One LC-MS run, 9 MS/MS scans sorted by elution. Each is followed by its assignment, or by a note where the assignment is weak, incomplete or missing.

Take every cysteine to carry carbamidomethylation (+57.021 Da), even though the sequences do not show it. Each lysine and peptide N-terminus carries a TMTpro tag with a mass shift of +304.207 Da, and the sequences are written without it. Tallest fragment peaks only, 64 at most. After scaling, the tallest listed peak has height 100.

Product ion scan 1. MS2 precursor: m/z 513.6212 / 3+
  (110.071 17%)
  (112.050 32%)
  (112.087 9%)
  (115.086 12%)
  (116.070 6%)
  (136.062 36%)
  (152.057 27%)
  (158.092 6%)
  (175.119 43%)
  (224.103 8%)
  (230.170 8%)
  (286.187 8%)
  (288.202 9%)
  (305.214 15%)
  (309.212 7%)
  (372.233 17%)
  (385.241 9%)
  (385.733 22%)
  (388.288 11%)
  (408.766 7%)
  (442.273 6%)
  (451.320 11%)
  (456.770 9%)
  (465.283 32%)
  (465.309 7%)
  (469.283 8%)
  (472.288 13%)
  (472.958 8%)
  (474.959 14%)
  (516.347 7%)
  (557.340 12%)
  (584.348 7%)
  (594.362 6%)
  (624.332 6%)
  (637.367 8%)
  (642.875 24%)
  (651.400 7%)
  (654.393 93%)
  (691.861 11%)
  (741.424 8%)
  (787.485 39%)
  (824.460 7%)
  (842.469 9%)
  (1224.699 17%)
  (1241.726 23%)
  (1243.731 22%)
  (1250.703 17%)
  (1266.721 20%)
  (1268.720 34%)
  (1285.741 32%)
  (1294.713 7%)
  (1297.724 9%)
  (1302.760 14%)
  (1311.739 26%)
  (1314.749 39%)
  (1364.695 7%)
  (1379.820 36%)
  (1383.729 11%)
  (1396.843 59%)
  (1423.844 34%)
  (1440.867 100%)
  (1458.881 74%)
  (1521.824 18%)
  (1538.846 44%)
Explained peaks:
* 175.119 = y1 +R
* 557.340 = y5
* 654.393 = y6 +P
* 309.212 = b2²⁺ +RR
* 158.092 = y1-NH3
* 442.273 = y4-H2O
* 637.367 = y6-NH3
* 824.460 = y8-H3PO4
* 787.485 = b4-H3PO4
* 584.348 = b8-H3PO4²⁺
* 624.332 = b8-H2O²⁺
* 1538.846 = precursor
* 112.087 = Imm-R-NH3
* 305.214 = intact tag
Peptide call: RRTS[Phospho]PPVSVR
P(correct): 65%
Competing matches: RRT[Phospho]SPPVSVR (prob. 35%)
The fragments leave the site open.

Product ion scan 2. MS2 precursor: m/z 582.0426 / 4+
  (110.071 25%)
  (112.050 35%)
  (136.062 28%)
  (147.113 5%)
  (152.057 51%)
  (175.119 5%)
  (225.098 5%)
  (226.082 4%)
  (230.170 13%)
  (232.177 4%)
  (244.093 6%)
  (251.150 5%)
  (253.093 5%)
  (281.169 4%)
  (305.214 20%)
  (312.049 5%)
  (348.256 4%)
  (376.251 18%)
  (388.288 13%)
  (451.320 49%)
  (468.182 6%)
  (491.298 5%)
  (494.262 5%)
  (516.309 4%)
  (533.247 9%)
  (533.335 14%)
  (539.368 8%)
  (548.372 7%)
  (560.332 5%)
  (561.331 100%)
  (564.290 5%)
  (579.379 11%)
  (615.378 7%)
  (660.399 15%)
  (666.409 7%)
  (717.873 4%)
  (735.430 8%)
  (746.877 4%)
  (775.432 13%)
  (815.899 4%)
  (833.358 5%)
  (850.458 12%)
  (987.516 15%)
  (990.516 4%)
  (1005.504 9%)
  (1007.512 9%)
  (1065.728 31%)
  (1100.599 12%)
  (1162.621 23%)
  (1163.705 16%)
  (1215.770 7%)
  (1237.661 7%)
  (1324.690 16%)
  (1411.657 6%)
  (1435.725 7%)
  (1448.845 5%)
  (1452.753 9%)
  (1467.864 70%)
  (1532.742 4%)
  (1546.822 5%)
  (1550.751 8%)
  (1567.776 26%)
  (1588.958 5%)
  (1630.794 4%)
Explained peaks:
* 451.320 = y1 +K
* 579.379 = y2 +Q
* 666.409 = y3 +S
* 376.251 = b1 +A
* 561.331 = b3 +NA
* 660.399 = b4 +V
* 775.432 = b5 +D
* 990.516 = b7 +QS
* 564.290 = b8²⁺ +H
* 746.877 = b11²⁺ +LHD
* 735.430 = y4-H3PO4
* 850.458 = y5-H3PO4
* 987.516 = y6-H3PO4
* 494.262 = y6-H3PO4²⁺
* 1100.599 = y7-H3PO4
* 1237.661 = y8-H3PO4
* 1324.690 = y9-H3PO4
* 1452.753 = y10-H3PO4
* 1567.776 = y11-H3PO4
* 348.256 = a1
* 533.335 = a3
* 225.098 = SH internal
* 244.093 = DQ internal
* 251.150 = HL internal
* 253.093 = HD internal
* 468.182 = DQSH internal
* 110.071 = Imm-H
* 305.214 = intact tag
Peptide call: ANAVDQSHLHDS[Phospho]SQK
P(correct): 95%
Calculated monoisotopic mass: 2324.1407 Da; Intensity explained: 50%; Backbone bonds with an ion: 10 of 14

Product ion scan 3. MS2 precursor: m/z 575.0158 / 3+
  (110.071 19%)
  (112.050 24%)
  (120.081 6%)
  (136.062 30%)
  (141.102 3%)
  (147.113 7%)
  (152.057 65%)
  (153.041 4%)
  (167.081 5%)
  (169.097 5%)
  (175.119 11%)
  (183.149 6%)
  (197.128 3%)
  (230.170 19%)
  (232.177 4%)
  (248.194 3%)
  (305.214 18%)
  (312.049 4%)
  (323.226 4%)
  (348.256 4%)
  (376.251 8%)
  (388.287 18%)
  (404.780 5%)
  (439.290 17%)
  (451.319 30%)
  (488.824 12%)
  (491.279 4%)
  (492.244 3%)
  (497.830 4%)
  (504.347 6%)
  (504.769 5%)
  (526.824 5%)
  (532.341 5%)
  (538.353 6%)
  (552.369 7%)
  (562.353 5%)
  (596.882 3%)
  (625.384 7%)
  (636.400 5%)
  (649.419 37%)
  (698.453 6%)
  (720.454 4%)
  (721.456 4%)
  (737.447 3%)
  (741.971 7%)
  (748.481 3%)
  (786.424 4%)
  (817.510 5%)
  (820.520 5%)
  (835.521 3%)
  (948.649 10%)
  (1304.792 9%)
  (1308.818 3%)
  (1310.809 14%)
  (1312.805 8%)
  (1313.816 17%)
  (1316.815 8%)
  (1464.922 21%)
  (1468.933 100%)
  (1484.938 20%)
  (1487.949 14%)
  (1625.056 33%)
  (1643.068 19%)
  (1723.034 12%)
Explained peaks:
* 451.319 = y1 +K
* 552.369 = y2 +T
* 649.419 = y3 +P
* 748.481 = y4 +V
* 376.251 = b1 +A
* 404.780 = b2²⁺ +K
* 817.510 = y5-H3PO4
* 439.290 = b3-H3PO4²⁺
* 488.824 = b4-H3PO4²⁺
* 348.256 = a1
* 1723.034 = precursor
* 305.214 = intact tag
Peptide call: AKS[Phospho]VPTK
P(correct): 98%
Calculated monoisotopic mass: 1722.0263 Da; Intensity explained: 21%; Backbone bonds with an ion: 6 of 6

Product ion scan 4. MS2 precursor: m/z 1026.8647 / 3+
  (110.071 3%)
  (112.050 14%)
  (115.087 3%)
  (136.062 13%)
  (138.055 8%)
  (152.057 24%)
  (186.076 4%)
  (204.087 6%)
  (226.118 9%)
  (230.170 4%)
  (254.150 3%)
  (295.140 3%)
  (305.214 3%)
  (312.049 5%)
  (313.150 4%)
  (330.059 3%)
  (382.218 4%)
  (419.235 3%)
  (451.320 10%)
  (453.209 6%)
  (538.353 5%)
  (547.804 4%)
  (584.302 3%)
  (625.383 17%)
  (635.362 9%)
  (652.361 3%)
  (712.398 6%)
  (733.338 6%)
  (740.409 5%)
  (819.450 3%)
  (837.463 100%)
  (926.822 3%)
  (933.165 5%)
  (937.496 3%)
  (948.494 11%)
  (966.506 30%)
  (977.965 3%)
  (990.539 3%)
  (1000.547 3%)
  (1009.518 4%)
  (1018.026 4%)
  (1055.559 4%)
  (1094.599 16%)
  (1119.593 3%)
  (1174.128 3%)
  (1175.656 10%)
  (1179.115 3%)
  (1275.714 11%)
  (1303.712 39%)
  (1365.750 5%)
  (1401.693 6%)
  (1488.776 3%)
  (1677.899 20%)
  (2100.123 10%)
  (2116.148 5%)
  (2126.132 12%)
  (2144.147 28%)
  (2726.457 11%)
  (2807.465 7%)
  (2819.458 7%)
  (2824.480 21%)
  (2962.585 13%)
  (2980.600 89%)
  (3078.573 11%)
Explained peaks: no assignments
Peptide call: unknown

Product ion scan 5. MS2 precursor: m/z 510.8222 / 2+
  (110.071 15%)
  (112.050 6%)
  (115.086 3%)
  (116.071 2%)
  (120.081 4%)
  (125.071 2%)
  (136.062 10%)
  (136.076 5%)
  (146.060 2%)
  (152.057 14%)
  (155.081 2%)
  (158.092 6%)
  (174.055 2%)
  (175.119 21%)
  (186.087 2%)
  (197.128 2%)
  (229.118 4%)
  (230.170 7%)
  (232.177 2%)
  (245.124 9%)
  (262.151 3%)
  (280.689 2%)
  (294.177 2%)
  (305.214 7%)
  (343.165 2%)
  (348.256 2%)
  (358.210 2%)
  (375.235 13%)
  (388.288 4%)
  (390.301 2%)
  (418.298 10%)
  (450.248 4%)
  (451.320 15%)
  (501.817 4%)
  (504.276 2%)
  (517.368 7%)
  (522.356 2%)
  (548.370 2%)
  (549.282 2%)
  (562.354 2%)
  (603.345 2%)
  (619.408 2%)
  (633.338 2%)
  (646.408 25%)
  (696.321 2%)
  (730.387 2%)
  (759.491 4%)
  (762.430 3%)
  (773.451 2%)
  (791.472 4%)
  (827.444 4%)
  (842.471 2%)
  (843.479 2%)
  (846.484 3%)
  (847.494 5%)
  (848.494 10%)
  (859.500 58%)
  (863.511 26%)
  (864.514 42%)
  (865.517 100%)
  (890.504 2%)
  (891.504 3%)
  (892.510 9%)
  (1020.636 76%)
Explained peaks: no assignments
Peptide call: no reliable match

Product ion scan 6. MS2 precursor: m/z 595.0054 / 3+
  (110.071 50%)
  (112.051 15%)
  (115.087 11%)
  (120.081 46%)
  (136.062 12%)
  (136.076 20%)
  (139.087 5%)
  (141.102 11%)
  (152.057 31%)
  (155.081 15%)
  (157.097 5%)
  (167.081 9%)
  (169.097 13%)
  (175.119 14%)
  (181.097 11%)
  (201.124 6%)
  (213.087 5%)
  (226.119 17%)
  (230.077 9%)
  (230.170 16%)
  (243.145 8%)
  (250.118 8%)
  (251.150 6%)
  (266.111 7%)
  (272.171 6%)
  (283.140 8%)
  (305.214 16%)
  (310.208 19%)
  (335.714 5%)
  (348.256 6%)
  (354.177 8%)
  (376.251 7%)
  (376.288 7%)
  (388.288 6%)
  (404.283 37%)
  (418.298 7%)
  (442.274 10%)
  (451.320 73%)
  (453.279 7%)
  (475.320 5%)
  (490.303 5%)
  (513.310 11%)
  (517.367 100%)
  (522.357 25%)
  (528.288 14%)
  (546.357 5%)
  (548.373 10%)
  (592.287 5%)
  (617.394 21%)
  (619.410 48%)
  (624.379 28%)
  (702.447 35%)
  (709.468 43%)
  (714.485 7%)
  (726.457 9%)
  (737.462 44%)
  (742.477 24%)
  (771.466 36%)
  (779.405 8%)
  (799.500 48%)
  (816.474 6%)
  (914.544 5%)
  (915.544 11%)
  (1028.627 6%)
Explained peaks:
* 451.320 = y1 +K
* 522.357 = y2 +A
* 619.410 = y3 +P
* 310.208 = y3²⁺
* 404.283 = b1 +V
* 517.367 = b2 +L
* 742.477 = b4 +PQ
* 799.500 = b5 +G
* 702.447 = y4-H3PO4
* 376.288 = a1
* 714.485 = a4
* 283.140 = PQG internal
* 305.214 = intact tag
Peptide call: VLPQGPST[Phospho]PAK
P(correct): 90%
Competing matches: VLPQGPS[Phospho]TPAK (prob. 10%)
The fragments leave the site open.
Calculated monoisotopic mass: 1781.9938 Da; Intensity explained: 39%; Backbone bonds with an ion: 7 of 10

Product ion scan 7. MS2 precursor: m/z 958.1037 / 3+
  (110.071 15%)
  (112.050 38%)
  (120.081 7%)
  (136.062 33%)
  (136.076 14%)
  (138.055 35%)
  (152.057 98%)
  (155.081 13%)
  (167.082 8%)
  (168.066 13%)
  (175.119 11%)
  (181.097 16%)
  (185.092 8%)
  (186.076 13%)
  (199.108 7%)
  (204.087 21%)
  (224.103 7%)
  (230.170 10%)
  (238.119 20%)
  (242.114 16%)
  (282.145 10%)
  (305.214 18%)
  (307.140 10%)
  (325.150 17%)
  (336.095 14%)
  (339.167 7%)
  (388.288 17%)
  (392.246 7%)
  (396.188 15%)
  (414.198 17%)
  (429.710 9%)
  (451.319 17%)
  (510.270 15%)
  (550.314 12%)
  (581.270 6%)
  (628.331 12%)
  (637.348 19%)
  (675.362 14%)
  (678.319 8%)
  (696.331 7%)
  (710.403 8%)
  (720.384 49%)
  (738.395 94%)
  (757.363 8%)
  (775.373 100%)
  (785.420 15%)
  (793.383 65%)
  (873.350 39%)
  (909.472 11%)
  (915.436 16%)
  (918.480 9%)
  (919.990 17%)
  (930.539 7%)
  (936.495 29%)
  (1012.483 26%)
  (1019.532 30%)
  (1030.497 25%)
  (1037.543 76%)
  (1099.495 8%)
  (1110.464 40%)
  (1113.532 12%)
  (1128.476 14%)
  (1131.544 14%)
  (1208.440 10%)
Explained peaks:
* 175.119 = y1 +R
* 873.350 = y7
* 1128.476 = y10 +PGT
* 392.246 = b1 +S
* 550.314 = b3 +GT
* 637.348 = b4 +S
* 738.395 = b5 +T
* 936.495 = b7 +PT
* 1037.543 = b8 +T
* 581.270 = y5-H3PO4
* 678.319 = y6-H3PO4
* 775.373 = y7-H3PO4
* 1030.497 = y10-H3PO4
* 1110.464 = y10-H2O
* 1131.544 = y11-H3PO4
* 720.384 = b5-H2O
* 918.480 = b7-H2O
* 1019.532 = b8-H2O
* 710.403 = a5
* 155.081 = PG internal
* 181.097 = TP-H2O internal
* 199.108 = TP internal
* 136.076 = Imm-Y
* 305.214 = intact tag
Peptide call: SGTSTPTTPGS[Phospho]TAITPGTPPS[Phospho]YSSR
P(correct): 15%
Competing matches: SGTSTPTT[Phospho]PGSTAITPGTPPS[Phospho]YSSR (prob. 10%); SGTSTPTTPGST[Phospho]AITPGTPPS[Phospho]YSSR (prob. 10%); SGTSTPTTPGS[Phospho]TAITPGTPPSYSS[Phospho]R (prob. 10%)
The fragments leave the site open.

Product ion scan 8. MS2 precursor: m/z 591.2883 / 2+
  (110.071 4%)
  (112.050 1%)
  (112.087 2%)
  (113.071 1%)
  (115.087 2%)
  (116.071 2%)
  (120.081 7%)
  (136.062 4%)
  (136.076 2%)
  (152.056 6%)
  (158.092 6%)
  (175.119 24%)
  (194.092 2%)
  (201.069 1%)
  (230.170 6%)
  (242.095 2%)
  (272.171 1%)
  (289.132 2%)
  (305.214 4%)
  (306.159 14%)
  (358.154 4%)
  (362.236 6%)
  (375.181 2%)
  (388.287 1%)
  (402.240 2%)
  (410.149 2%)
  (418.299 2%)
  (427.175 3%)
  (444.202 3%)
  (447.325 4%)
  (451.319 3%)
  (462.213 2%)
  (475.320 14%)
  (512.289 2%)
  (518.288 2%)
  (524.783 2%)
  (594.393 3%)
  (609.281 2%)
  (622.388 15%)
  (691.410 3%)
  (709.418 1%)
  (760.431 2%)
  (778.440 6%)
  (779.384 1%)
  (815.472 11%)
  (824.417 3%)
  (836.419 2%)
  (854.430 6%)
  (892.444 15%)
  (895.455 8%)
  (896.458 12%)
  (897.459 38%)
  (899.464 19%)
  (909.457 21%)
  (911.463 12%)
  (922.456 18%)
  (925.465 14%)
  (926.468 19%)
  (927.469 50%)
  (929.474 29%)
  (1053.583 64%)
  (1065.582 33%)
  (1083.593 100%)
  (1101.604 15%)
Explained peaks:
* 175.119 = y1 +R
* 306.159 = y2 +M
* 362.236 = b1 +G
* 475.320 = b2 +I
* 622.388 = b3 +F
* 709.418 = b4 +S
* 158.092 = y1-NH3
* 289.132 = y2-NH3
* 375.181 = y3-H3PO4
* 462.213 = y4-H3PO4
* 609.281 = y5-H3PO4
* 691.410 = b4-H2O
* 778.440 = b5-H3PO4
* 447.325 = a2
* 594.393 = a3
* 112.087 = Imm-R-NH3
* 120.081 = Imm-F
* 305.214 = intact tag
Peptide call: GIFSS[Phospho]MR
P(correct): 95%
Calculated monoisotopic mass: 1180.5636 Da; Intensity explained: 17%; Backbone bonds with an ion: 6 of 6

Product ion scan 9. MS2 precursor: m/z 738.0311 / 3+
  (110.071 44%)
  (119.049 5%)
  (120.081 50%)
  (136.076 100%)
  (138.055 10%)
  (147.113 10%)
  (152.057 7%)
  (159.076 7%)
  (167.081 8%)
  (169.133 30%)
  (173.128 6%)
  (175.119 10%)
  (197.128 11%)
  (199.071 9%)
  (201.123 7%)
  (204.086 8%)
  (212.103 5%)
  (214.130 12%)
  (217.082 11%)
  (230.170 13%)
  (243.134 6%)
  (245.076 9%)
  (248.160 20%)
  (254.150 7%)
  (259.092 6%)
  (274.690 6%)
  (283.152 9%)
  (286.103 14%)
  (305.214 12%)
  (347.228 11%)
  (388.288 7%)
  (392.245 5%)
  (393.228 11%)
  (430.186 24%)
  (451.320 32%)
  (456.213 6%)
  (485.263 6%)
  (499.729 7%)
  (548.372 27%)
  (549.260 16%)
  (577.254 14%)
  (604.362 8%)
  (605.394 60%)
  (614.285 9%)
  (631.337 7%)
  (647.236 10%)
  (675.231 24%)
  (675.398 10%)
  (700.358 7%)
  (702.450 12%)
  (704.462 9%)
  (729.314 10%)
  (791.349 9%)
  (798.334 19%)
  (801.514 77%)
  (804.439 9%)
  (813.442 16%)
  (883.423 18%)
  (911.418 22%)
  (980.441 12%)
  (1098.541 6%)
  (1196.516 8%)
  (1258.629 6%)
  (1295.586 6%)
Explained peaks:
* 451.320 = y1 +K
* 548.372 = y2 +P
* 274.690 = y2²⁺
* 605.394 = y3 +G
* 704.462 = y4 +V
* 801.514 = y5 +P
* 614.285 = b3 +S[Phospho]AA
* 729.314 = b4 +D
* 631.337 = b4-H3PO4
* 798.334 = b5-H3PO4
* 911.418 = b6-H3PO4
* 254.150 = PVG internal
* 305.214 = intact tag
Peptide call: S[Phospho]AADS[Phospho]ISESVPVGPK
P(correct): 99%
Calculated monoisotopic mass: 2211.0722 Da; Intensity explained: 30%; Backbone bonds with an ion: 7 of 14

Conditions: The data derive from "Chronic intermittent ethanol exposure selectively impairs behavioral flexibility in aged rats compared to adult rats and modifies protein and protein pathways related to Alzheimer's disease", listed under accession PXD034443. Source species: Rattus norvegicus. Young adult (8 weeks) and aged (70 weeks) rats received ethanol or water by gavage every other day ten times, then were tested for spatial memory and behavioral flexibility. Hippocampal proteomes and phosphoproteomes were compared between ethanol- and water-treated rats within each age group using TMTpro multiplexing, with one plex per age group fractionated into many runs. The sample: material: hippocampus; time: young adult (8 weeks old at start); extract: phosphopeptide enrichment; tmt mix: ethanol gavage and water gavage rats; fraction: 10. Enzyme: trypsin. The instrument in this experiment was Q Exactive HF.